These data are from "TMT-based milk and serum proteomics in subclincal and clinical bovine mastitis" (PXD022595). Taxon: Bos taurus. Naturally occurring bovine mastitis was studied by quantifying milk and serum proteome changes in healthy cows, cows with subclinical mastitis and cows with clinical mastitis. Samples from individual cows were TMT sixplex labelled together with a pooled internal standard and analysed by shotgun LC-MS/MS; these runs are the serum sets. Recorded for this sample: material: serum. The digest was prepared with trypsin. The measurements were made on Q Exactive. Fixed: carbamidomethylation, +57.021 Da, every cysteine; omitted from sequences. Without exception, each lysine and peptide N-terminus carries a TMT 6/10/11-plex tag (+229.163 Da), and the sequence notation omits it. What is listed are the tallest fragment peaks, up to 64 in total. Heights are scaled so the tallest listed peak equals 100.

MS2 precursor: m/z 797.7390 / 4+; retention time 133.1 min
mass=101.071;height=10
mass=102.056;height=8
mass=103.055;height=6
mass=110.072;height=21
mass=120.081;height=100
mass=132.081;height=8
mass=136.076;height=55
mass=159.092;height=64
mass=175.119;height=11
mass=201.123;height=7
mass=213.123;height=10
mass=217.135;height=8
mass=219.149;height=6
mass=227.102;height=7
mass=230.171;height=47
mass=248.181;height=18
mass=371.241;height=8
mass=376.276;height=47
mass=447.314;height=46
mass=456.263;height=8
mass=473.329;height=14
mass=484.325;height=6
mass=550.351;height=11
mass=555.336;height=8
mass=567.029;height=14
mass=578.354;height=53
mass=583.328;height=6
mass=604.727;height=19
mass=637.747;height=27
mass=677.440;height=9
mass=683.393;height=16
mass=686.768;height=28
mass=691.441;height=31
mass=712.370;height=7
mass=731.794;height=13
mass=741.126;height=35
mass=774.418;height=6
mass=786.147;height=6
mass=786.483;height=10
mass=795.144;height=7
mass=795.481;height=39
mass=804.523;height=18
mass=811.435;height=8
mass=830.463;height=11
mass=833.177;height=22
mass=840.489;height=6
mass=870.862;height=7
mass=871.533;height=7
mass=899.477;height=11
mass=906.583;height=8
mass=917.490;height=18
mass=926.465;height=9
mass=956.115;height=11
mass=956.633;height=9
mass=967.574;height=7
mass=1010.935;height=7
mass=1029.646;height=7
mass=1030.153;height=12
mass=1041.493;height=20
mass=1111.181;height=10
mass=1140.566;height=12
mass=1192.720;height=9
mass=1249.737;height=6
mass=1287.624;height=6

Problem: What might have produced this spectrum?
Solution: GQVLKDLKELVFYYLIMAK [99%]

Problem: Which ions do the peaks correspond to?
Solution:
* 101.071 = immonium Q
* 102.056 = immonium E
* 120.081 = immonium F
* 136.076 = immonium Y
* 230.171 = intact tag
* 376.276 = y_1
* 447.314 = y_2
* 484.325 = b_5-NH3 2+
* 550.351 = b_6 2+
* 567.029 = b_9 3+
* 578.354 = y_3
* 604.727 = b_10 3+
* 637.747 = b_11 3+
* 686.768 = b_12 3+
* 691.441 = y_4
* 741.126 = b_13 3+
* 795.481 = b_14 3+
* 804.523 = y_5
* 833.177 = b_15 3+
* 870.862 = b_16 3+
* 906.583 = b_10 2+
* 956.115 = b_11 2+
* 967.574 = y_6
* 1029.646 = b_12 2+
* 1030.153 = b_12 2+ iso1
* 1111.181 = b_13 2+
* 1192.720 = b_14 2+

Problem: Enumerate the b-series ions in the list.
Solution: b6, b9, b10, b11, b12, b13, b14, b15 and b16.

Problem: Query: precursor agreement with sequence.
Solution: Theoretical m/z = 797.7389, thus error = +0.1 ppm.

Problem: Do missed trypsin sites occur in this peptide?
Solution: It contains 2, located after K5 and K8.

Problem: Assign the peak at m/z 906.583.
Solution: The peak at m/z 906.583 belongs to b_10 2+, i.e. the first 10 residues (GQVLKDLKEL), charge 2+.